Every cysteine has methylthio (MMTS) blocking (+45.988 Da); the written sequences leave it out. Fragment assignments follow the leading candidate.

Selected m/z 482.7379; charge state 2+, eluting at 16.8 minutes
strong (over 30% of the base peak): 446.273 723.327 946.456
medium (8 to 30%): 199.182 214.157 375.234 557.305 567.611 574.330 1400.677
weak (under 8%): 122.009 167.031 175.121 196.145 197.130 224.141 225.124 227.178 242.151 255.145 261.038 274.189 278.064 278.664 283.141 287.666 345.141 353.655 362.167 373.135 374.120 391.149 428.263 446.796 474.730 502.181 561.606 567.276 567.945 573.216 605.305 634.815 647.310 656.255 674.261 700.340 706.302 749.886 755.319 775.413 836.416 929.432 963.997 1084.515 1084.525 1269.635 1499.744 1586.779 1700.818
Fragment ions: 723.327 = y6 | 446.273 = y4 | 574.330 = y5 | 375.234 = y3 | 214.157 = a2 | 557.305 = y5-NH3 | 502.181 = b4-NH3 | 362.167 = y6(2+) | 278.064 = int(CQ) | 836.416 = y7 | 573.216 = b5-NH3 | 353.655 = y6-NH3(2+) | 242.151 = b2 | 706.302 = y6-NH3 | 274.189 = y2 | 391.149 = b3 | 374.120 = b3-NH3 | 175.121 = y1 | 224.141 = b2-H2O | 225.124 = b2-NH3 | 674.261 = b6-NH3 | 428.263 = y4-H2O | 278.664 = y5-H2O(2+) | 373.135 = b3-H2O | 287.666 = y5(2+)
Match: QICQATVR
Match confidence: 0.99
Formula: C38H69N13O12S2
Cleavages seen: 7 of 7
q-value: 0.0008
From protein: Dynein intermediate chain, putative (Tb11.02.2640, Q385R8)
Protein's organism: Trypanosoma brucei
Observed mass: 963.461 Da
Residues whose order the peaks leave open: none

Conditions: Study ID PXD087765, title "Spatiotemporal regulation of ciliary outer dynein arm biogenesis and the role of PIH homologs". The biological material was derived from Trypanosoma brucei. Sample details: genotype: PIH1D1 RNAi knockdown. Proteolytic enzyme: trypsin. MS instrument: TripleTOF 5600.